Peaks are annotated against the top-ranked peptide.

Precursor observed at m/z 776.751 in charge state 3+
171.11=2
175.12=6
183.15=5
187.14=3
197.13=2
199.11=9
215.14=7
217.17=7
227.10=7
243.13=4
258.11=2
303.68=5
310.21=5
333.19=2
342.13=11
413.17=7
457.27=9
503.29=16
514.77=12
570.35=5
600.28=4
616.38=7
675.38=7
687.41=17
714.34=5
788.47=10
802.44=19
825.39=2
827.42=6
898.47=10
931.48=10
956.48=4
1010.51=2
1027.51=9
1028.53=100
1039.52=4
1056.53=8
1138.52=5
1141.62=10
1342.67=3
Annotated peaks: {"y1 +R": 175.12, "y3 +SA": 333.19, "y5 +GL": 503.29, "y6 +L": 616.38, "y7 +A": 687.41, "y9 +ED": 931.48, "y10 +P": 1028.53, "y10 2+": 514.77, "y11 +I": 1141.62, "b2 +LT": 215.14, "b4 +IE": 457.27, "b5 +I": 570.35, "b7 +MT": 802.44, "b2-H2O": 197.13, "b3-H2O": 310.21, "b8-H2O": 898.47, "b9-NH3": 956.48, "b10-H2O": 1056.53, "a2": 187.14, "internal-LG": 171.11, "internal-PE-CO": 199.11, "internal-PE": 227.10, "internal-IE": 243.13, "internal-PED": 342.13, "internal-PEDA": 413.17}
Candidate peptides:
1. LTIEIMTNGTIIPEDALGLSAR (confident, 99%)
PTMs: none
Elemental formula: C101H174N26O34S
Theoretical neutral mass: 2327.2406 Da
Bonds covered: 12 of 21
From protein: DNA-directed RNA polymerase subunit alpha (rpoA, Q8DS36)
Residues: 192-213
Species: Streptococcus mutans
Neutral mass: 2327.231 Da

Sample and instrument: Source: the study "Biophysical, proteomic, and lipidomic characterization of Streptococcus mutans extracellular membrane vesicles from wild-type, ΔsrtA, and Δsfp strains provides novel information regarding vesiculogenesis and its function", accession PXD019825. Biological source: Streptococcus mutans serotype C. Conditions of this sample: material: cytoplasmic membrane; medium: Terleckyj defined medium; genotype: wild type. Protease: trypsin. The data come from Q Exactive HF.